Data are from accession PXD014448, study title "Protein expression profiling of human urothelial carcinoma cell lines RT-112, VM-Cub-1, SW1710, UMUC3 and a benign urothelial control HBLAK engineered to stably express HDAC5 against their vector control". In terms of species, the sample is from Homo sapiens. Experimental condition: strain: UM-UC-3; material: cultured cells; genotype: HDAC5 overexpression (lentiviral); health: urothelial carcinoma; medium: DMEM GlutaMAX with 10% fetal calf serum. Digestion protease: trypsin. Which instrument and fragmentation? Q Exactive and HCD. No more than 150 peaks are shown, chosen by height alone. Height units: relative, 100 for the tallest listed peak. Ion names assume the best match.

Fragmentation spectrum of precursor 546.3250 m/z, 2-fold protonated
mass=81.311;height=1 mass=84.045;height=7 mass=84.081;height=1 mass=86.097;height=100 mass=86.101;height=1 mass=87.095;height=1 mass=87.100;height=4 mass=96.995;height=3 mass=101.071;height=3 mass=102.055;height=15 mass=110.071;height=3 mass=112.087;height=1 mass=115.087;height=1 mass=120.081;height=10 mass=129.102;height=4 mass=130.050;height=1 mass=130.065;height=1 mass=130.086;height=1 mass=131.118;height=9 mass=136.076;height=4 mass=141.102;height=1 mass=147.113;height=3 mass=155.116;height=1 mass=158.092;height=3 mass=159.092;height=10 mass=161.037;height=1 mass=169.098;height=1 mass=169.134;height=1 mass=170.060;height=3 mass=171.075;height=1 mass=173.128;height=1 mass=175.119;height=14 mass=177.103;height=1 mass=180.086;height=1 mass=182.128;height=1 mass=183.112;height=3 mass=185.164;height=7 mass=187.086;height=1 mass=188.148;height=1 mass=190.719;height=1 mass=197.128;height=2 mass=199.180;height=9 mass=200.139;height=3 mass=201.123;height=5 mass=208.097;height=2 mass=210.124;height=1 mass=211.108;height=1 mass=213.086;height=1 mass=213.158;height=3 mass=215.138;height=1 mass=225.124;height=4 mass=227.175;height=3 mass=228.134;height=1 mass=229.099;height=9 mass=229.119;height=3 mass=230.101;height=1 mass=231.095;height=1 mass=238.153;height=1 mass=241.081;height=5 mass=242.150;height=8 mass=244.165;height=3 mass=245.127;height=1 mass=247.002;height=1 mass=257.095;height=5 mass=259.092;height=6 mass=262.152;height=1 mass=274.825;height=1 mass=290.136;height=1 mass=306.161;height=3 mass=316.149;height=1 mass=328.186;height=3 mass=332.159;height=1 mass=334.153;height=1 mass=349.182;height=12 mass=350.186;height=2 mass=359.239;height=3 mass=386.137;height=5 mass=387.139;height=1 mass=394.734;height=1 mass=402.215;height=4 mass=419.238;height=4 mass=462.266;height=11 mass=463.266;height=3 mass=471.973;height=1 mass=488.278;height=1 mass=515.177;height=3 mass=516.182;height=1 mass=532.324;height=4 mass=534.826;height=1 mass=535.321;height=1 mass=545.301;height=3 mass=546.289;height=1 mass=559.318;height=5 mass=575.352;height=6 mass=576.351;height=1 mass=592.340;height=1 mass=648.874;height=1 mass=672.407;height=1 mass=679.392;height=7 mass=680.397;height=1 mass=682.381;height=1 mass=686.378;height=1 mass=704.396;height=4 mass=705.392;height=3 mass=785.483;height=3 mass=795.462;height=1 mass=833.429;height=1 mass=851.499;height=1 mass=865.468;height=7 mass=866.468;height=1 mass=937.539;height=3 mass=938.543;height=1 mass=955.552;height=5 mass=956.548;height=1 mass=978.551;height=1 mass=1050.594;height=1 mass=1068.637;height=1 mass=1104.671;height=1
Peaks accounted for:
y1 +R: 175.119
y3 +PF: 419.238
y4 +I: 532.324
y5 +F: 679.392
y6 +W: 865.468
y7 +L: 978.551
b2 +IL: 227.175
y1-NH3: 158.092
y3-NH3: 402.215
a2: 199.180
int. PF: 245.127
int. WF-CO: 306.161
int. WF: 334.153
imm. L/I: 86.097
imm. R-NH3: 112.087
imm. F: 120.081
imm. W: 159.092
imm. L/I 13C: 87.100
y5 13C: 680.397
y6 13C: 866.468
Peptide candidates:
1) ILWFIPFR 99%
Elemental formula: C58H82N12O9; Theoretical neutral mass: 1090.6328 Da; Protein: Palmitoyltransferase ZDHHC21 (ZDHHC21, Q8IVQ6); Protein positions: 243-250; Precursor neutral mass: 1090.635 Da